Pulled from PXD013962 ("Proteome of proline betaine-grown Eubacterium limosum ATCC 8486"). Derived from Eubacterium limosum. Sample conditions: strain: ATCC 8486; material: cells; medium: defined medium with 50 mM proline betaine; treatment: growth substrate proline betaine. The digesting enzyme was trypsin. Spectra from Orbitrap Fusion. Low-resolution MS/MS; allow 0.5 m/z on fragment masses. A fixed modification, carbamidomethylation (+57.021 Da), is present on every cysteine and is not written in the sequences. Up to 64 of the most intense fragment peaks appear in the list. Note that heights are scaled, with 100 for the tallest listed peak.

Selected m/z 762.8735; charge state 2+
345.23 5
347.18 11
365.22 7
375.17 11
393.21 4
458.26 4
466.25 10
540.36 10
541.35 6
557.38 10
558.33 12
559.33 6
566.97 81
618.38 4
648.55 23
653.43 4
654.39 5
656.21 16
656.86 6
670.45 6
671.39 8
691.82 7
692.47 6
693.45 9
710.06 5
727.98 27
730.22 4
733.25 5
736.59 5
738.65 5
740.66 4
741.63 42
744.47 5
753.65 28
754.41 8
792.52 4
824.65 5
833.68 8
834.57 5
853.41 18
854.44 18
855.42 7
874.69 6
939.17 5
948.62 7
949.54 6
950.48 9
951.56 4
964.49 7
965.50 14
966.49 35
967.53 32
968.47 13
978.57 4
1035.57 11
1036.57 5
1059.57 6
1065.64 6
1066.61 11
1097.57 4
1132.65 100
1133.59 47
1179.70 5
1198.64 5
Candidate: AASYPGGEVNIFGSR (99%)
Modified residues: none; Chemical formula: C67H101N19O22; Calculated monoisotopic mass: 1523.7369 Da; Precursor error: -2.9 ppm; Share of listed intensity explained: 40%; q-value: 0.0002
Ions assigned: y4 = 466.25, y6 = 693.45, y7 = 792.52, y9 = 978.57, y10 = 1035.57, y11 = 1132.65, y11^2+ = 566.97, y12^2+ = 648.55, b4 = 393.21, b8 = 733.25, b11 = 1059.57, b4-H2O = 375.17, a4 = 365.22, y10 isotope = 1036.57, y11 isotope = 1133.59